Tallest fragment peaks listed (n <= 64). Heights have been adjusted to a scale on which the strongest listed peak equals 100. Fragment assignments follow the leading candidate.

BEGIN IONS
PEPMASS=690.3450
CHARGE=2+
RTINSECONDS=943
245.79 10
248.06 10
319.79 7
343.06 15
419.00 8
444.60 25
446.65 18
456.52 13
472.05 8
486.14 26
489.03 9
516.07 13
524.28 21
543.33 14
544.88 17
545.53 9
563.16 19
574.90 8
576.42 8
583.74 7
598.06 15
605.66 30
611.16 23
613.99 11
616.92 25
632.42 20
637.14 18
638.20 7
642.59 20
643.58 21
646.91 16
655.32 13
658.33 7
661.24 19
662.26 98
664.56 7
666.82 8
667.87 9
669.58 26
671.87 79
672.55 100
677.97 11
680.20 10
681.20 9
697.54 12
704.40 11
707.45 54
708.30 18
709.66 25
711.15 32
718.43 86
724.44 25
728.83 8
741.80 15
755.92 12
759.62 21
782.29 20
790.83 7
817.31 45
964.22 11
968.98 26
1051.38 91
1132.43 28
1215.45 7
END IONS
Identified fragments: 718.43 y8, 817.31 y9, 964.22 y10, 1051.38 y11, 646.91 y14^2+, 563.16 b6, 662.26 b7, 1215.45 b14-18
Top hit: SAAVSM[+15.9949]VPSSTGAAK
Certainty: confident, 99%
Mods: oxidation on M6
Calculated mass: 1378.6762 Da
Bond coverage: 5 of 14
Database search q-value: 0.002
Protein: Glyceraldehyde-3-phosphate dehydrogenase (gap_2, A0ABQ0EBS4)
Taxon: Desulfovibrio falkowii
Residues whose order the peaks leave open: A2-V4, P8-K15

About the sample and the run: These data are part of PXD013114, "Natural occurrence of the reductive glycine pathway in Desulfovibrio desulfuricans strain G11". Origin (species): Desulfovibrio falkowii. Conditions of this sample: strain: G11 (DSM 7057); material: cells; medium: heterotrophic (acetate/H2/CO2/sulphate); time: late exponential phase. Peptides were generated by digestion with trypsin. Mass spectrometer LTQ Orbitrap, fragmentation CID. The fragment scans are low resolution (about ±0.5 m/z).